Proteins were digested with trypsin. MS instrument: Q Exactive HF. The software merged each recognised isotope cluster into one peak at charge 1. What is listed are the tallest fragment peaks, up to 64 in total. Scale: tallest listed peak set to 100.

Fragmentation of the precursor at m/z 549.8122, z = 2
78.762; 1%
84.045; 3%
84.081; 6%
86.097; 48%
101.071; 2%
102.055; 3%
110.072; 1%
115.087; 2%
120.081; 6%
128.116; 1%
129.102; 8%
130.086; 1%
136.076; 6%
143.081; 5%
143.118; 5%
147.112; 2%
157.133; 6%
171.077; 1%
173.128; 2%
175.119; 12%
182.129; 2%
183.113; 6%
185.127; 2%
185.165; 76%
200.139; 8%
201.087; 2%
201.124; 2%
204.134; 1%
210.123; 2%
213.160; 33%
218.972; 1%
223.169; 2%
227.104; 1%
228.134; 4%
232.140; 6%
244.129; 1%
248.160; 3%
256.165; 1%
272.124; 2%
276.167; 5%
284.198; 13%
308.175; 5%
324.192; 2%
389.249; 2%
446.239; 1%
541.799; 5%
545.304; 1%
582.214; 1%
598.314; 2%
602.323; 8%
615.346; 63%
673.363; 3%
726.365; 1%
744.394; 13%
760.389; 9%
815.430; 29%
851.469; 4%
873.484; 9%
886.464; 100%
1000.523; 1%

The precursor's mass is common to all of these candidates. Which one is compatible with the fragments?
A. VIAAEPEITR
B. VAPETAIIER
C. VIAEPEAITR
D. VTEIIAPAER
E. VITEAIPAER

(A)

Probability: 99%
Peak annotations: {"imm. E-H2O": 84.045, "imm. L/I": 86.097, "imm. E": 102.055, "int AA-CO": 115.087, "int AA": 143.081, "int IA-CO": 157.133, "y1": 175.119, "int IA": 185.127, "a2": 185.165, "int AE": 201.087, "b2": 213.160, "int EP": 227.104, "int IAA": 256.165, "int AAE": 272.124, "y2": 276.167, "b3": 284.198, "y5 2+": 308.175, "y3": 389.249, "y5-NH3": 598.314, "y5": 615.346, "y6": 744.394, "y7": 815.430, "y8": 886.464}